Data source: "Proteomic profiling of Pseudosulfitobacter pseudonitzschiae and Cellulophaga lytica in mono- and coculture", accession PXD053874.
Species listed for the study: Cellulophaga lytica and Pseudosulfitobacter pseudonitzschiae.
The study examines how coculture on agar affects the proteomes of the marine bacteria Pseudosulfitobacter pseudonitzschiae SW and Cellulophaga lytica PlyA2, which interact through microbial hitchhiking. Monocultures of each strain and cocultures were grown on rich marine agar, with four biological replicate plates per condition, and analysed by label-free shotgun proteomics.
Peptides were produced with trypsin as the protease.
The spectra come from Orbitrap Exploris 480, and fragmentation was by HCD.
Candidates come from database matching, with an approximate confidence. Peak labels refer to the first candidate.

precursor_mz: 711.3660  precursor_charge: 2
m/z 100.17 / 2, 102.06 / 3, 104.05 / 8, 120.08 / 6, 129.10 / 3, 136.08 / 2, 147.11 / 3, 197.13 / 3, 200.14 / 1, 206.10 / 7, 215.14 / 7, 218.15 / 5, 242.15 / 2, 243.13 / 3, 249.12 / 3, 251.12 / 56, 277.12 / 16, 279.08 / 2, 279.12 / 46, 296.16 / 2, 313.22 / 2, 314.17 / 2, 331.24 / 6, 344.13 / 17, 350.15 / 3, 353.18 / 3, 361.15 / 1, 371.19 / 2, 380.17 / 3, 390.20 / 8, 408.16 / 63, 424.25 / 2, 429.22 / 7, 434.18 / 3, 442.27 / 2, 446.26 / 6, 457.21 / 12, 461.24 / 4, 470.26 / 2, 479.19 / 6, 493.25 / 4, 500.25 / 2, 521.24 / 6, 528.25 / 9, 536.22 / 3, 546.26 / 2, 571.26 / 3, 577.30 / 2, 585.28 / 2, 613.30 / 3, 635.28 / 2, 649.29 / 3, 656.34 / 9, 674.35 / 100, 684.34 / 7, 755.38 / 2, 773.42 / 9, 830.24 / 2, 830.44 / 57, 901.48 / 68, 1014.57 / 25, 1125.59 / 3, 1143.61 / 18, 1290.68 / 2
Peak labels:
* 147.11 = y1
* 218.15 = y2
* 331.24 = y3
* 446.26 = y4
* 577.30 = y5
* 674.35 = y6
* 773.42 = y7
* 830.44 = y8
* 901.48 = y9
* 1014.57 = y10
* 1143.61 = y11
* 1290.68 = y12
* 279.12 = b2
* 408.16 = b3
* 521.24 = b4
* 129.10 = y1-H2O
* 200.14 = y2-H2O
* 313.22 = y3-H2O
* 656.34 = y6-H2O
* 1125.59 = y11-H2O
* 251.12 = a2
* 380.17 = a3
* 493.25 = a4
* 197.13 = int(VP)
* 215.14 = int(EI-CO)
* 242.15 = int(IAG)
* 243.13 = int(EI)
* 249.12 = int(FE-CO)
* 277.12 = int(FE)
* 296.16 = int(EIA-H2O)
* 314.17 = int(EIA)
* 344.13 = int(PMD)
* 371.19 = int(EIAG)
* 390.20 = int(FEI)
* 457.21 = int(PMDI)
* 461.24 = int(FEIA)
* 528.25 = int(PMDIA)
* 102.06 = immonium E
* 104.05 = immonium M
* 120.08 = immonium F
Best candidate: MFEIAGVPMDIAK
Confidence: high, 99%
PTMs: none
Precursor error: +5.6 ppm
Share of listed intensity explained: 90%
Bonds covered: 12 of 12
From protein: Large ribosomal subunit protein uL16 (rplP, F0REZ9)
Location: 103-115
Precursor neutral mass: 1420.717 Da
Peptide ends: one end was not made by the enzyme
Order not fixed by the main ion series: none